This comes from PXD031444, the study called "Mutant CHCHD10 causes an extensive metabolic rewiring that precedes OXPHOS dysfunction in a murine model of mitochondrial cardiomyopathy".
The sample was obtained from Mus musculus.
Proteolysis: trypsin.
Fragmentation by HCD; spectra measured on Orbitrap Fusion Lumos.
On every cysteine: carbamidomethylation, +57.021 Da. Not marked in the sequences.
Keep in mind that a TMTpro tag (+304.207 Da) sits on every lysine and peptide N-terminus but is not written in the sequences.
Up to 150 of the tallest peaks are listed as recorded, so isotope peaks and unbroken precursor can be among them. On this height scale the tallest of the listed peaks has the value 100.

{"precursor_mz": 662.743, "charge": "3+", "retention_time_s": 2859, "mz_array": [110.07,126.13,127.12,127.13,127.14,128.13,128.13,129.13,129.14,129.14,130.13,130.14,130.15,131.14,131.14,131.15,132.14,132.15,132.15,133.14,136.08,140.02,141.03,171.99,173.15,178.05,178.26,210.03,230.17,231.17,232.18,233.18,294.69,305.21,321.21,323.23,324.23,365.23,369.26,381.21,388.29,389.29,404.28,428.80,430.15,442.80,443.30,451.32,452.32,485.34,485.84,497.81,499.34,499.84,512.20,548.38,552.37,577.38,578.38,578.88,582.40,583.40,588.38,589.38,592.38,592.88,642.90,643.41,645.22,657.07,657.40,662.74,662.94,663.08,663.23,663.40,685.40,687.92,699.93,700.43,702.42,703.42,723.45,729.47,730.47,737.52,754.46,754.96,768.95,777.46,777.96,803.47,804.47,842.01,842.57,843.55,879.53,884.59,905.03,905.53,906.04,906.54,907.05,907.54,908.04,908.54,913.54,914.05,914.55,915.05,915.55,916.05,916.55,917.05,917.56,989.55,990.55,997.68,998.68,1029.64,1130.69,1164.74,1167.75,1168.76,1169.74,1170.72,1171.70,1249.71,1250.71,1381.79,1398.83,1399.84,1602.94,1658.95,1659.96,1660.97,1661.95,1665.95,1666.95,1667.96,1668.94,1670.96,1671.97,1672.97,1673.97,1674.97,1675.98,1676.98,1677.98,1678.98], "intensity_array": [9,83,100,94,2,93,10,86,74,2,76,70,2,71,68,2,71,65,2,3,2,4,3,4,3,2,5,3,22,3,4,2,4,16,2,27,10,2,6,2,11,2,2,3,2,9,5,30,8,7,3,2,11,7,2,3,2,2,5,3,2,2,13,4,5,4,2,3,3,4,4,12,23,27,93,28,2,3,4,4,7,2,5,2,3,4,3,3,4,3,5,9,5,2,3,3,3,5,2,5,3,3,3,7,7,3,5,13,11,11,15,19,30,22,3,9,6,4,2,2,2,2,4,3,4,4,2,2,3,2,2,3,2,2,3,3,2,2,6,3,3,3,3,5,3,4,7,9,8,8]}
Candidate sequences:
- KFIWTNHK (0.99)
Calculated monoisotopic mass: 1985.2032 Da; Bonds covered: 7 of 7; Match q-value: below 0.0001; Protein's organism: Mus musculus; Residues whose order the peaks leave open: none
Marked peaks:
110.07	Imm-H
126.13	reporter ion
127.12	reporter ion
127.13	reporter ion
127.14	reporter ion
128.13	reporter ion
128.13	reporter ion
129.13	reporter ion
129.14	reporter ion
129.14	reporter ion
130.13	reporter ion
130.14	reporter ion
130.15	reporter ion
131.14	reporter ion
131.14	reporter ion
131.15	reporter ion
132.14	reporter ion
132.15	reporter ion
132.15	reporter ion
133.14	reporter ion
294.69	y2²⁺
305.21	whole tag
369.26	b1²⁺
442.80	b2²⁺
443.30	b2²⁺ iso1
451.32	y1
452.32	y1 iso1
499.34	b3²⁺
499.84	b3²⁺ iso1
588.38	y2
589.38	y2 iso1
592.38	b4²⁺
592.88	b4²⁺ iso1
642.90	b5²⁺
657.07	parent-NH3³⁺
657.40	parent-NH3³⁺ iso1
662.74	parent³⁺
663.08	parent³⁺ iso1
685.40	y3-NH3
699.93	b6²⁺
700.43	b6²⁺ iso1
702.42	y3
703.42	y3 iso1
737.52	b1
803.47	y4
804.47	y4 iso1
884.59	b2
989.55	y5
990.55	y5 iso1
997.68	b3
998.68	b3 iso1
1249.71	y7
1250.71	y7 iso1